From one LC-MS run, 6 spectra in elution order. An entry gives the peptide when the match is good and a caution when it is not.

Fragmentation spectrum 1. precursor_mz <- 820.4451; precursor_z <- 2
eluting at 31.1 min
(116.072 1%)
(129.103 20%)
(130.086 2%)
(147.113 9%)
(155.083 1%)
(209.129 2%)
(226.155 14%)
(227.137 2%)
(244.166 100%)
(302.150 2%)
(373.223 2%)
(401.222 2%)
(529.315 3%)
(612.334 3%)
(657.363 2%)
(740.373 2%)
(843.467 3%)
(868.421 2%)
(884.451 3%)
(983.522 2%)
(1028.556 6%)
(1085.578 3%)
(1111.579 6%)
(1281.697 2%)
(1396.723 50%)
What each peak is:
y1: 147.11
y2: 244.17
y6: 612.33
y9: 884.45
y10: 983.52
y11: 1111.58
b5: 529.32
b8: 843.47
b10: 1028.56
b11: 1085.58
b13: 1281.70
b14: 1396.72
y1-18: 129.10
y1-17: 130.09
y2-18: 226.16
y2-17: 227.14
internal-GP: 155.08
internal-GPF: 302.15
internal-GPFV: 401.22
Interpretation: KGPFVQVSGQGPVDPK - firm
Order taken from the database: K1-V5, G9-Q10, P12-V13

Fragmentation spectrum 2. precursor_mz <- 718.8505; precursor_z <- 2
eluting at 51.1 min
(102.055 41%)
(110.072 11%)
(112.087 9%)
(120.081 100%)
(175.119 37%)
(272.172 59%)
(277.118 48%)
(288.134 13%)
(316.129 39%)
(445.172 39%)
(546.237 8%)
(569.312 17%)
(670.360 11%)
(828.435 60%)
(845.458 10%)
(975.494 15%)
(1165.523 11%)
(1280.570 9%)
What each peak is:
y1: 175.12
y2: 272.17
y8: 845.46
b3: 316.13
b4: 445.17
b11: 1165.52
y5-17: 569.31
y6-17: 670.36
y8-17: 828.44
y9-17: 975.49
a3: 288.13
internal-FE: 277.12
immonium E: 102.06
immonium R-17: 112.09
immonium F: 120.08
Interpretation: (-17.03)-QGFEFGTTTGRPR - good
Order taken from the database: Q1-F3, G6-R11

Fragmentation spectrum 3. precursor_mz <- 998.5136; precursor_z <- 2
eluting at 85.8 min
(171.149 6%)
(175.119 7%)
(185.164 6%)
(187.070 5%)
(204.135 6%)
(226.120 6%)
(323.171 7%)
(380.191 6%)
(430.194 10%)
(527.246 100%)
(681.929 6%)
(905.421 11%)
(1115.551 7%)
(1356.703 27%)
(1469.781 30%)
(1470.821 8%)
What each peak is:
y4: 430.19
y5: 527.25
b8: 905.42
b10: 1115.55
b13: 1356.70
b14: 1469.78
y2-18: 187.07
internal-PQ: 226.12
internal-PPQ: 323.17
internal-PPQG: 380.19
Interpretation: VGVYSFDHPIVAALPPQGE - fair; VGVYSFDHPVIAALPPQGE - speculative

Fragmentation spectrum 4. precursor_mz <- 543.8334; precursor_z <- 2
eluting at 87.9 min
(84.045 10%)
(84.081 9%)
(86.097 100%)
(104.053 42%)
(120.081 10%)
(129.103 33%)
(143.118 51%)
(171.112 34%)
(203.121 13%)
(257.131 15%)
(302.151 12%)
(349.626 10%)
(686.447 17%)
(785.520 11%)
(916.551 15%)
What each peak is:
y6: 686.45
y7: 785.52
y8: 916.55
b2: 171.11
b3: 302.15
y1-18: 129.10
a2: 143.12
immonium E-18: 84.05
immonium K-17: 84.08
immonium L/I: 86.10
immonium M: 104.05
Interpretation: VAMVLAILEK - good
Order taken from the database: V1-A2, L5-K10

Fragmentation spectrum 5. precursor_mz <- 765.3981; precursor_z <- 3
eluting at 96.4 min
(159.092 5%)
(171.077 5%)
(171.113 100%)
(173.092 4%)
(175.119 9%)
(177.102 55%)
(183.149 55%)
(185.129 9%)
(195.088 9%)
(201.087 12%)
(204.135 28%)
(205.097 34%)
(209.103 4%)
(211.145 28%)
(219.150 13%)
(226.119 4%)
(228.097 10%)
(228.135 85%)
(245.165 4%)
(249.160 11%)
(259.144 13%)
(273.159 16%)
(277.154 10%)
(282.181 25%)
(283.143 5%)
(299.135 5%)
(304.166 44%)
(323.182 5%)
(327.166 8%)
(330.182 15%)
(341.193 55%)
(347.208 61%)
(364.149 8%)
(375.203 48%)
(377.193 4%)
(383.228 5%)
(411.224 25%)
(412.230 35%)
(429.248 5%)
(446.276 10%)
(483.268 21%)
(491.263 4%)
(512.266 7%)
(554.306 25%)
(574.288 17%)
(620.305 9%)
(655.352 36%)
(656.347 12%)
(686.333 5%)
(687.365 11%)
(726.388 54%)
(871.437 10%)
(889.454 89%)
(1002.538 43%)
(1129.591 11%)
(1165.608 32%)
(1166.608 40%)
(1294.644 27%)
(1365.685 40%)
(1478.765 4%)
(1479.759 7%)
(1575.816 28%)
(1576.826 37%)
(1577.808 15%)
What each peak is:
y2: 204.14
y3: 341.19
y4: 412.23
y5: 483.27
y6: 554.31
y7: 655.35
y8: 726.39
y9: 889.45
y10: 1002.54
y11: 1165.61
y12: 1294.64
y13: 1365.69
y14: 1478.77
y15: 1575.82
b2: 171.11
b3: 228.14
b4: 375.20
b12: 1129.59
y3-18: 323.18
y9-18: 871.44
a4: 347.21
internal-AT: 173.09
internal-GF-28: 177.10
internal-PI-28: 183.15
internal-IA: 185.13
internal-HG: 195.09
internal-AE: 201.09
internal-GF: 205.10
internal-AH: 209.10
internal-PI: 211.15
internal-YI-28: 249.16
internal-YI: 277.15
internal-PIA: 282.18
internal-VGF: 304.17
internal-AEY: 364.15
internal-TPIA: 383.23
internal-PIAE: 411.22
internal-PIAEY: 574.29
y11 13C: 1166.61
y14 13C: 1479.76
y15 13C: 1576.83
Interpretation: AVGFVGSTPIAEYIYATAAAHGK - firm
Order taken from the database: A1-V2, V5-T8, G22-K23

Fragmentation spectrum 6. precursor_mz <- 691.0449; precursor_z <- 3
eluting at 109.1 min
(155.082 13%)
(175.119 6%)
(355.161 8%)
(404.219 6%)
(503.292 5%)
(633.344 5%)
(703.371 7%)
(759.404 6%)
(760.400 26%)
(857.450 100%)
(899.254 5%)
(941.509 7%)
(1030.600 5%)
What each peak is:
y1: 175.12
y4: 404.22
y5: 503.29
y7: 703.37
y8: 760.40
y9: 857.45
b8: 759.40
b10-18: 941.51
internal-PG: 155.08
internal-PGAE: 355.16
Interpretation: SPFTLAAAVTAALPGAEVTGAR - good
Order taken from the database: S1-A8, V9-L13, A16-E17, T19-A21

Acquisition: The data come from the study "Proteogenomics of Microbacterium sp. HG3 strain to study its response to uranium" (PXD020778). Sample source (organism): Microbacterium sp. The proteins had been digested by trypsin. Data were collected on Q Exactive HF.